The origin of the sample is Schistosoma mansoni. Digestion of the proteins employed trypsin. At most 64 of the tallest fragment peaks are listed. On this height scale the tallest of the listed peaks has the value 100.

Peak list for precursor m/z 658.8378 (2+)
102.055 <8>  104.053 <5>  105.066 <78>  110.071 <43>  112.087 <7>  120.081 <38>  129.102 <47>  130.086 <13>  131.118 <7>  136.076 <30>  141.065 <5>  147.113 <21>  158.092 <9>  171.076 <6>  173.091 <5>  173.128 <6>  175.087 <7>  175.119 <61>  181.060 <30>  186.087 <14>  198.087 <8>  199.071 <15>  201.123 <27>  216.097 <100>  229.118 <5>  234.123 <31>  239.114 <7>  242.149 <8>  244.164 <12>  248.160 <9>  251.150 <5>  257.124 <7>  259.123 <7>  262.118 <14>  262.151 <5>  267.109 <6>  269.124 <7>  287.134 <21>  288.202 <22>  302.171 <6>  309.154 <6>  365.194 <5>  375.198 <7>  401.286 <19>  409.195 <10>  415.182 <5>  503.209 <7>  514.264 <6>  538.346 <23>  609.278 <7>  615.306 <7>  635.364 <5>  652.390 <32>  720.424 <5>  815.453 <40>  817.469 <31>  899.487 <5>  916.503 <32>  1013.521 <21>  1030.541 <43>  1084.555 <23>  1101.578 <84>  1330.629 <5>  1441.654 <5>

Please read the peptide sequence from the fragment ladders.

Converting the precursor at m/z 658.8378 (2+) to neutral mass gives 1315.661 Da.

y-ion ladder, read starting at the C-terminus, from H2O plus a proton (19.018):
y1 175.119: +156.101 = R
y2 288.202: +113.083 = L/I
y3 401.286: +113.084 = L/I
y4 538.346: +137.060 = H
y5 652.390: +114.044 = N
y6 815.453: +163.063 = Y
y7 916.503: +101.050 = T
y8 1030.541: +114.038 = N
y9 1101.578: +71.037 = A
How far from the last y ion to MH+? 215.09 = maybe N + T, or Q + S; order not shown

b ions, from the N-terminus, starting at a proton (1.007):
b2 216.097: +215.090 = maybe N + T, or Q + S; order not shown
b3 287.134: +71.037 = A

Reading, N- to C-terminus: <215.090>ANTYNHLLR (unresolved stretches are given as masses). Leu and Ile weigh the same, so both are written L.

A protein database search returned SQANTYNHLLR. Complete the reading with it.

The gap of 215.090 is SQ, calculated 215.091.
The peptide's calculated mass is 1315.663 Da.

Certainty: almost certain
Peaks accounted for: 110.071 = imm H | 112.087 = imm R-NH3 | 136.076 = imm Y | 158.092 = y1-NH3 | 175.119 = y1 | 186.087 = int AN | 198.087 = b2-H2O | 199.071 = b2-NH3 | 216.097 = b2 | 251.150 = int HL | 269.124 = b3-H2O | 287.134 = b3 | 288.202 = y2 | 365.194 = int NHL | 401.286 = y3 | 538.346 = y4 | 635.364 = y5-NH3 | 652.390 = y5 | 815.453 = y6 | 916.503 = y7 | 1013.521 = y8-NH3 | 1030.541 = y8 | 1084.555 = y9-NH3 | 1101.578 = y9